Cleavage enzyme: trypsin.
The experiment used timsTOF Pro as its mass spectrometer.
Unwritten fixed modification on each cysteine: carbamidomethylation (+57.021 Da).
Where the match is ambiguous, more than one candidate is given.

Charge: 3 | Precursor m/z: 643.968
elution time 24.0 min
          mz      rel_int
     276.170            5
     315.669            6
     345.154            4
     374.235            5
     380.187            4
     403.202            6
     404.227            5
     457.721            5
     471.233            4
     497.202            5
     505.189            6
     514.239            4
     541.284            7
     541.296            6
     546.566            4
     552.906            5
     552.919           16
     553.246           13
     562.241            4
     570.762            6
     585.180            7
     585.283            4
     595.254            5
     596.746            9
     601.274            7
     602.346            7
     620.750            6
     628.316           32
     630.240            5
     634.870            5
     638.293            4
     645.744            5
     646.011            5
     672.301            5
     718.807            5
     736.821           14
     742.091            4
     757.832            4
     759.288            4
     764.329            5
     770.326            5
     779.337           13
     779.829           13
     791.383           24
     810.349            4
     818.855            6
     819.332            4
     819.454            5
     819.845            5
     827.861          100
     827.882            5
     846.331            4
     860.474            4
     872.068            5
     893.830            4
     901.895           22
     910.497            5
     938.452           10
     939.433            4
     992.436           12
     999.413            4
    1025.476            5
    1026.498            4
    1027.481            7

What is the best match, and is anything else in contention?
{"KFPSESNDSFYSHTQR": "99%"}

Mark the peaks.
ion	m/z
y3+	404.227
y4+	541.284
y5+	628.316
y6+	791.383
y7+	938.452
y8+	1025.476
y9++	570.762
y13++	779.337
y14++	827.861
b2+	276.170
b9+	992.436
y9-NH3++	562.241
y13-H2O++	770.326
y14-H2O++	818.855
parent-NH3+++	638.293
internal PSESND	630.240